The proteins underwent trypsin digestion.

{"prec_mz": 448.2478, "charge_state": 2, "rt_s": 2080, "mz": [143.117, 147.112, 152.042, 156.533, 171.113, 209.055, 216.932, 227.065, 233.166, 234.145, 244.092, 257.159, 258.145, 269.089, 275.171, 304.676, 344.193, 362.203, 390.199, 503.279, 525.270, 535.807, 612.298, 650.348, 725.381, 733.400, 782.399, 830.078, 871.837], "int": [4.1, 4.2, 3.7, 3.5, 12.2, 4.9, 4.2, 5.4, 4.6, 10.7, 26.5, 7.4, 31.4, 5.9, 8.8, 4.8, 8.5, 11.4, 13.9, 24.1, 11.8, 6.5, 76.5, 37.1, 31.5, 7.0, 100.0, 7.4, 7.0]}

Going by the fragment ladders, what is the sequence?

The neutral mass of the precursor (m/z 448.2478, 2+) is 894.481 Da.

y series read C-terminus first; origin at water plus a proton (19.018):
y1 147.112: +128.094 = K
y2 234.145: +87.033 = S
y3 362.203: +128.058 = Q
y4 525.270: +163.067 = Y
y5 612.298: +87.028 = S
y6 725.381: +113.083 = L/I
y7 782.399: +57.018 = G
Mass difference, last y ion to MH+: 113.09 = L/I

We match the spectrum to LGLSYQSK, calculated mass 894.481 Da. The steps do not tell L from I, so the letters chosen there are not shown by the ladders.

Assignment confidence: 99%
Matched peaks:
143.12: a2
147.11: y1
171.11: b2
234.15: y2
258.15: GLS internal
344.19: y3-H2O
362.20: y3
525.27: y4
612.30: y5
725.38: y6
782.40: y7